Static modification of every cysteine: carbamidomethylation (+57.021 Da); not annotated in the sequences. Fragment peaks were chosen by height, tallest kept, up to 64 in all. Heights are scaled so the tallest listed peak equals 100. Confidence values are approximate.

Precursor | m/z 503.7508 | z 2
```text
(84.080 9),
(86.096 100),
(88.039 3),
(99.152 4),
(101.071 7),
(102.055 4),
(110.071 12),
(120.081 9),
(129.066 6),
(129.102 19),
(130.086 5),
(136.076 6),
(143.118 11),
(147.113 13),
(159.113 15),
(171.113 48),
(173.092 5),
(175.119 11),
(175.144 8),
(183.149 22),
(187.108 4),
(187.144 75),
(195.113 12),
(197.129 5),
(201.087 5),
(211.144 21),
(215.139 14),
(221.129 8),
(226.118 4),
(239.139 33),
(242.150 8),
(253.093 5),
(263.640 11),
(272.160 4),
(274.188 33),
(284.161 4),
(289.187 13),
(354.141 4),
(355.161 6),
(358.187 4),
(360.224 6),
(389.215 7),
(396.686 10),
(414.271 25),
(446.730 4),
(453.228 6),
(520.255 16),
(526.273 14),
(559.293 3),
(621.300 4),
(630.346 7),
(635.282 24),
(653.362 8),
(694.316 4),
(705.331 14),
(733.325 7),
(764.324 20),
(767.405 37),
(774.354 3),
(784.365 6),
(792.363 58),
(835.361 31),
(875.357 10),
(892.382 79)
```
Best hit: no reliable match

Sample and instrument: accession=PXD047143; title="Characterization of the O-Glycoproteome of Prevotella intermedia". The sample is from Prevotella intermedia ATCC 25611 = DSM 20706. Experimental condition: strain: ATCC 25611. The enzyme used for digestion was trypsin. Instrument: Orbitrap Fusion Lumos, HCD.